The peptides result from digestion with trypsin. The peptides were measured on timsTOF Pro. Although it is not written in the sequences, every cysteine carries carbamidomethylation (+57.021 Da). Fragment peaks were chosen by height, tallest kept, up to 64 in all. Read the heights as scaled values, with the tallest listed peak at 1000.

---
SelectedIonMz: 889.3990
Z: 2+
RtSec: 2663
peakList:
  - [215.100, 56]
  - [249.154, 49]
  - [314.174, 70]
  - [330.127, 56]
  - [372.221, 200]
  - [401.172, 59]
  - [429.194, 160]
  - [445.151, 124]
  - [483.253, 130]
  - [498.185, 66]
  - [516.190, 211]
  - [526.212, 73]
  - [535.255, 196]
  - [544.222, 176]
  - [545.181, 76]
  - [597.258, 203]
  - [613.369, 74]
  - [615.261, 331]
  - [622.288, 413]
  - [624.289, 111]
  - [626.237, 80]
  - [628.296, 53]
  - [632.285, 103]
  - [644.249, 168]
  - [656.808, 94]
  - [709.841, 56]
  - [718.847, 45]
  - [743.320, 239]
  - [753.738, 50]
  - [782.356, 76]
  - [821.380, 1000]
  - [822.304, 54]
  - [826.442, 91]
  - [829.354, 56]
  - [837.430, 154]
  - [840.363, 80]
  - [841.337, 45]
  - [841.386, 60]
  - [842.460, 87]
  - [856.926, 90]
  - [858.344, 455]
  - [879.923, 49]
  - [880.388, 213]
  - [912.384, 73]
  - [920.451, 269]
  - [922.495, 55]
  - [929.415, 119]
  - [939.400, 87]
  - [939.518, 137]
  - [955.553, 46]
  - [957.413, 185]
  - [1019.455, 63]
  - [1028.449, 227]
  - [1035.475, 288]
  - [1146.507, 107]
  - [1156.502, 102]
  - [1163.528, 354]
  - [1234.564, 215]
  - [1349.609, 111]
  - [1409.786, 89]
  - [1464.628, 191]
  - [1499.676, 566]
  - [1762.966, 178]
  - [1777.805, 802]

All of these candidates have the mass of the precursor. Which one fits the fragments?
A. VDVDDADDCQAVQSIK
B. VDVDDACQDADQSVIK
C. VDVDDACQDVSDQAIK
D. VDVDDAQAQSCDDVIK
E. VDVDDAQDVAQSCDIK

E, i.e. VDVDDAQDVAQSCDIK. Count the b and y ions that match: 10 for A, 10 for B, 10 for C, 12 for D and 20 for E.

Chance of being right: 99%
Fragment ions: 535.255 = y4+, 622.288 = y5+, 821.380 = y7+, 920.451 = y8+, 1035.475 = y9+, 1163.528 = y10+, 1234.564 = y11+, 1349.609 = y12+, 1464.628 = y13+, 782.356 = y14++, 215.100 = b2+, 314.174 = b3+, 429.194 = b4+, 544.222 = b5+, 615.261 = b6+, 743.320 = b7+, 858.344 = b8+, 957.413 = b9+, 1028.449 = b10+, 1156.502 = b11+, 1146.507 = y10-NH3+, 526.212 = b5-H2O+, 597.258 = b6-H2O+, 939.400 = b9-H2O+, 929.415 = a9+, 880.388 = parent-H2O++, 330.127 = internal DVD